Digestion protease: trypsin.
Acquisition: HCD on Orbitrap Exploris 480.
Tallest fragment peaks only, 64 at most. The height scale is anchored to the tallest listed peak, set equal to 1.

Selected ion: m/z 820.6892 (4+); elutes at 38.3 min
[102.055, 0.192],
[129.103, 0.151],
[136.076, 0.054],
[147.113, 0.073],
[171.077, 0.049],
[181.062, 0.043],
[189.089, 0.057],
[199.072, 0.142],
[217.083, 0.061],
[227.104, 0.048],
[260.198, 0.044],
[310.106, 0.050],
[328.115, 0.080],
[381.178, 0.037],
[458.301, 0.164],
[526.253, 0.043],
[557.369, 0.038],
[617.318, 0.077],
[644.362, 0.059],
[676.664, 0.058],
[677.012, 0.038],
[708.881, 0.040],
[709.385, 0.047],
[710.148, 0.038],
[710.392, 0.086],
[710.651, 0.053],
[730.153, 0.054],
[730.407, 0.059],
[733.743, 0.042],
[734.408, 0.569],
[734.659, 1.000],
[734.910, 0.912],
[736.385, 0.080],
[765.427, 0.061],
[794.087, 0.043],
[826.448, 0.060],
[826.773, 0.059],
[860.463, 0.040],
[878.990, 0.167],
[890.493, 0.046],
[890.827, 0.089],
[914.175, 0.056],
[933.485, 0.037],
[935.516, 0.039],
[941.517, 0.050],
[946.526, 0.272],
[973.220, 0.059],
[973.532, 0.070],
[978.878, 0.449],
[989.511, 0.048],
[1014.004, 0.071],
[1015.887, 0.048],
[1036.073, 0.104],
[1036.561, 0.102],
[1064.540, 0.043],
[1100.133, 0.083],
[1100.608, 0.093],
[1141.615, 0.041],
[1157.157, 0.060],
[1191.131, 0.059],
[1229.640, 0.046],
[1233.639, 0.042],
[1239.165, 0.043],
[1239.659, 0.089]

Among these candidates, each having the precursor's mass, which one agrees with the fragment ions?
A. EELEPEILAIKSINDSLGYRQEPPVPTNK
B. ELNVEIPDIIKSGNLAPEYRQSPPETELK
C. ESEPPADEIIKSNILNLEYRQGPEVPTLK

The answer is C.

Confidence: firm
Labelled peaks:
147.113 y1
260.198 y2
458.301 y4
557.369 y5
644.362 y11++
708.881 y12++
765.427 y13++
878.990 y15++
1036.073 y18++
733.743 y19+++
890.493 y23+++
914.175 y24+++
946.526 y25+++
978.878 y26+++
734.408 y26++++
217.083 b2
129.103 y1-H2O
199.072 b2-H2O
328.115 b3-H2O
102.055 a1
189.089 a2
381.178 internal PPAD
526.253 internal PADEI
136.076 imm. Y
709.385 y12++ M+1
734.659 y26++++ M+1
734.910 y26++++ M+2
890.827 y23+++ M+1